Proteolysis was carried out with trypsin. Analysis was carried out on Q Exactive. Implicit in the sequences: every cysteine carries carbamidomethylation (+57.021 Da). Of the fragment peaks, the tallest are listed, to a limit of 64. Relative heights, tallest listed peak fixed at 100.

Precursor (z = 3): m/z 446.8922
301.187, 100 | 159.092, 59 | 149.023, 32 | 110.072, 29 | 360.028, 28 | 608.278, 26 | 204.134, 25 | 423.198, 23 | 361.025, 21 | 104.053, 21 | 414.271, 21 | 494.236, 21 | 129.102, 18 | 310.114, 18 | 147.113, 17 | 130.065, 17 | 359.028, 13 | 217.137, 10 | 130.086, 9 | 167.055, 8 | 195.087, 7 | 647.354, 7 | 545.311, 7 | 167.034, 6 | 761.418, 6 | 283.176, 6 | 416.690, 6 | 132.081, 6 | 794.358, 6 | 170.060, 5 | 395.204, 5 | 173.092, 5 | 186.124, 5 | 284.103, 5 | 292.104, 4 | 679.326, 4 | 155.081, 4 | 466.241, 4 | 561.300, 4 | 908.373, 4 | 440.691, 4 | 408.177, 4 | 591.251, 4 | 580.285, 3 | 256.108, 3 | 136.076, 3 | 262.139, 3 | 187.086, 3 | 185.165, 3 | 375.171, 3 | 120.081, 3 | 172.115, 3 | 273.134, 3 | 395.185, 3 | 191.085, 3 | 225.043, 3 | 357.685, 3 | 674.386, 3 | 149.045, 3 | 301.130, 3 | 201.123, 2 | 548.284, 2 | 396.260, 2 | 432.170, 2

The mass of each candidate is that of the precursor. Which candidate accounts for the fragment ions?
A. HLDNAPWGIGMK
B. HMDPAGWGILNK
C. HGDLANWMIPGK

Candidate C: HGDLANWMIPGK.

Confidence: confident, 99%
Assigned peaks:
301.187 → y3
159.092 → Imm-W
110.072 → Imm-H
608.278 → b6
204.134 → y2
423.198 → b4
104.053 → Imm-M
414.271 → y4
494.236 → b5
129.102 → y1-H2O
310.114 → b3
147.113 → y1
130.086 → y1-NH3
195.087 → b2
545.311 → y5
283.176 → y3-H2O
794.358 → b7
395.204 → a4
186.124 → y2-H2O
292.104 → b3-H2O
155.081 → internal-PG
466.241 → a5
908.373 → b8-NH3
591.251 → b6-NH3
580.285 → a6
273.134 → internal-NW-CO
357.685 → y6-NH3^2
301.130 → internal-NW
396.260 → y4-H2O
432.170 → internal-NWM